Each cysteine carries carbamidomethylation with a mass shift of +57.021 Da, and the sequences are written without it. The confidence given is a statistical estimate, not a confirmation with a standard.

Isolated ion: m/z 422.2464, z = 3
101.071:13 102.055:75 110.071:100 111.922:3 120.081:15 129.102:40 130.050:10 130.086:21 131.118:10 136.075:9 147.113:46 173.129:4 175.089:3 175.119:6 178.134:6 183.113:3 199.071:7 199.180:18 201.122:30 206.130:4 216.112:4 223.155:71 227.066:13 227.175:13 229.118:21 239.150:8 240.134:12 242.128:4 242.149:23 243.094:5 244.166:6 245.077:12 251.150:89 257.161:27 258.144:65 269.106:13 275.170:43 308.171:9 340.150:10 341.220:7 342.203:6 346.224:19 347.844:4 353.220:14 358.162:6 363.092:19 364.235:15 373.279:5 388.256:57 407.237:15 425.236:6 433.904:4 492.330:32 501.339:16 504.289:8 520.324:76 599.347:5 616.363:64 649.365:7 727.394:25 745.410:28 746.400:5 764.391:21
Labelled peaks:
imm(H) 110.071
b(2) 251.150
b(5) 520.324
imm(E) 102.055
a(2) 223.155
y(2)-NH3 258.144
y(5) 616.363
y(3) 388.256
y(1) 147.113
y(2) 275.170
y(1)-H2O 129.102
a(5) 492.330
int(VE-CO) 201.122
y(6) 745.410
y(2)-H2O 257.161
y(6)-H2O 727.394
int(LQ) 242.149
int(VE) 229.118
y(1)-NH3 130.086
b(7) 764.391
b(3)-H2O 346.224
int(LL-CO) 199.180
y(4) 501.339
b(3) 364.235
int(LL) 227.175
int(ED-H2O) 227.066
imm(Q) 101.071
int(ED) 245.077
int(EDL-H2O) 340.150
b(6) 649.365
int(EDL) 358.162
int(DLL) 342.203
y(5)-NH3 599.347
Proposed sequence: HLLGVEDLLQK, 0.99
Modifications: none | Chemical formula: C57H97N15O17 | Theoretical neutral mass: 1263.7187 Da | Protein match: Spectrin beta chain (sptbn1, A0AB13A3L2)

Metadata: Species: Danio rerio. Recorded for this sample: material: larval heads. The protease used was trypsin. The instrument was Q Exactive. Fragments with a clear isotope pattern were recalculated as singly charged ions.